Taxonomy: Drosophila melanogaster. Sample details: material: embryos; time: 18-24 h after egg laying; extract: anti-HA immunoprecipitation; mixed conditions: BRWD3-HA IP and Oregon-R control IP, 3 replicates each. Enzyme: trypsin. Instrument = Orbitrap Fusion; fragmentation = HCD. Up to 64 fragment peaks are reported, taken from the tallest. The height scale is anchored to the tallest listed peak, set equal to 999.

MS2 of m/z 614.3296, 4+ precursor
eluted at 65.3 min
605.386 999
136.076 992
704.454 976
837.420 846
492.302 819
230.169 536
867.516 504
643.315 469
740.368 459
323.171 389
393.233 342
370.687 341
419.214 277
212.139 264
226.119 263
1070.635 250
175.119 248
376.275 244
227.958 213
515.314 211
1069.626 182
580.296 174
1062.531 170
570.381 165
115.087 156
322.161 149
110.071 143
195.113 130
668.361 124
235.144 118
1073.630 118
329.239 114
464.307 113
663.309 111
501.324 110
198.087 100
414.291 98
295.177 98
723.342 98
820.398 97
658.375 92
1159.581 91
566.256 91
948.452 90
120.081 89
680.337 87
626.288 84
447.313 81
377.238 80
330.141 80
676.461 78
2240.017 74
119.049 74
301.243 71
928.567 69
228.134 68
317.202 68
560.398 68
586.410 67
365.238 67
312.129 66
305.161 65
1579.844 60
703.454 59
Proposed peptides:
1. (+229.16)-YVIVYVQSNPPQPPPQQDR (0.99)
Mods: a TMT 6/10/11-plex tag on the N-terminus
Theoretical neutral mass: 2453.2906 Da
Precursor error: -0.5 ppm
Intensity explained: 73%
Backbone bonds with an ion: 11 of 18
Source protein: Terribly reduced optic lobes, isoform BD (trol, A0ACD4DAU3)
Protein positions: 2869-2887
Residues whose order the peaks leave open: V6-N9, P11-Q12, P15-D18
Fragment ions: 136.08 immonium Y, 175.12 y1, 195.11 int. PP, 226.12 int. PQ, 228.13 int. VQ, 230.17 intact tag, 312.13 int. QSN-H2O, 322.16 y5²⁺, 323.17 int. PPQ, 330.14 int. QSN, 365.24 a1, 370.69 y6²⁺, 393.23 b1, 419.21 y7²⁺, 464.31 a2, 492.30 b2, 566.26 int. PPQQD, 580.30 y10²⁺, 605.39 b3, 626.29 y5-NH3, 643.32 y5, 663.31 int. PPPQQD, 676.46 a4, 704.45 b4, 723.34 y6-NH3, 740.37 y6, 820.40 y7-NH3, 837.42 y7, 867.52 b5, 948.45 y8-NH3, 1062.53 y9, 1159.58 y10